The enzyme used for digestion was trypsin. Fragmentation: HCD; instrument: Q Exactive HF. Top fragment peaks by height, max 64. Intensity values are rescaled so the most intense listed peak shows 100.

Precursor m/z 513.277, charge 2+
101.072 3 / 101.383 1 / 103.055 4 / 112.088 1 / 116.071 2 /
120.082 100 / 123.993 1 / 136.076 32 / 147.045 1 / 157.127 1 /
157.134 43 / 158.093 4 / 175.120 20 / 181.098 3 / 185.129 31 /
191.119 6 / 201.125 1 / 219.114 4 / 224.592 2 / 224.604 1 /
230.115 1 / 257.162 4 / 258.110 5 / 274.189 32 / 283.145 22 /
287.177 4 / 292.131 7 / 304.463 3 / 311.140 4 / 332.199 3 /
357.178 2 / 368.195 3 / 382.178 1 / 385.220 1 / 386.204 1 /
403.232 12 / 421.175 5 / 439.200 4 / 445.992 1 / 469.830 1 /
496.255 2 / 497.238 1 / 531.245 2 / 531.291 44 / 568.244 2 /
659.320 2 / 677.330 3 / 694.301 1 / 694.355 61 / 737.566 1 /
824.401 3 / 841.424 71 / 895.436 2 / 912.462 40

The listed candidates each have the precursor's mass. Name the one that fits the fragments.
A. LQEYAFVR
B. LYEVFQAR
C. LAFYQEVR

LAFYQEVR (C). The number of matched b and y ions is 3 for A, 2 for B and 9 for C.

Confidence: 99%
Ion assignments: 120.082 [immonium F], 841.424 [y6], 694.355 [y5], 531.291 [y4], 157.134 [a2], 912.462 [y7], 274.189 [y2], 136.076 [immonium Y], 185.129 [b2], 283.145 [int(FY-CO)], 175.120 [y1], 403.232 [y3], 292.131 [int(YQ)], 191.119 [int(AF-CO)], 258.110 [int(QE)], 421.175 [int(YQE)], 158.093 [y1-NH3], 257.162 [y2-NH3], 439.200 [int(FYQ)], 311.140 [int(FY)], 219.114 [int(AF)], 101.072 [immonium Q], 332.199 [b3], 677.330 [y5-NH3], 824.401 [y6-NH3], 568.244 [int(FYQE)], 895.436 [y7-NH3], 357.178 [int(QEV)], 385.220 [y3-H2O], 386.204 [y3-NH3], 382.178 [int(AFY)], 230.115 [int(QE-CO)], 112.088 [immonium R-NH3]